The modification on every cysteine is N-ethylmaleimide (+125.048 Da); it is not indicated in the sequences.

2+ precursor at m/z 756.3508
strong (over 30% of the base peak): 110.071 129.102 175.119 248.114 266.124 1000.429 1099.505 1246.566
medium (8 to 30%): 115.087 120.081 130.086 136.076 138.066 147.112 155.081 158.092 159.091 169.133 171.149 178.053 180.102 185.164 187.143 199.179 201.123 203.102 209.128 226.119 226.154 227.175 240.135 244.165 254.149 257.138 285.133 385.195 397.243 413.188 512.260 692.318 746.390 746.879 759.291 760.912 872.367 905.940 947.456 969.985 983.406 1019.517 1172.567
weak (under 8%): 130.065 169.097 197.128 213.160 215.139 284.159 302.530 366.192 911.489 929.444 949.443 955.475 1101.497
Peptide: GAHFVQLCCQR
Conf.: 99%
Lower-ranked matches: none found
Chemical formula: C65H98N20O18S2; Monoisotopic mass: 1510.6809 Da; Precursor error: +4.0 ppm; Explained intensity: 47%; Backbone bonds with an ion: 7 of 10; Source protein: Methylcrotonoyl-CoA carboxylase beta chain, mitochondrial (Mccc2, Q5XIT9); Residues: 384-394; Species: Rattus norvegicus; Precursor neutral mass: 1510.687 Da; Residues whose order the peaks leave open: G1-A2, C8-Q10
Annotated peaks:
110.071: H immonium
120.081: F immonium
158.092: y1-NH3
175.119: y1
248.114: b3-H2O
257.138: internal-HF-CO
266.124: b3
285.133: internal-HF
385.195: a4
413.188: b4
512.260: b5
692.318: y9++
759.291: y4
872.367: y5
983.406: y6-NH3
1000.429: y6
1099.505: y7
1246.566: y8

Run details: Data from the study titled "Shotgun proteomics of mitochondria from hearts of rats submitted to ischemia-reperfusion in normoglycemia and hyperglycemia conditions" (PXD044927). The sample was prepared from Rattus norvegicus. Study of how hyperglycemia affects heart sensitivity to ischemia-reperfusion. Isolated rat hearts were perfused ex vivo with normoglycemic or hyperglycemic Krebs-Henseleit buffer and submitted to ischemia-reperfusion, and cardiac mitochondria were analysed by label-free shotgun proteomics. Experimental condition: material: cardiac mitochondria; treatment: ex vivo ischemia-reperfusion; medium: hyperglycemic Krebs-Henseleit buffer. The peptides come from proteins digested with trypsin. The instrument was Q Exactive HF.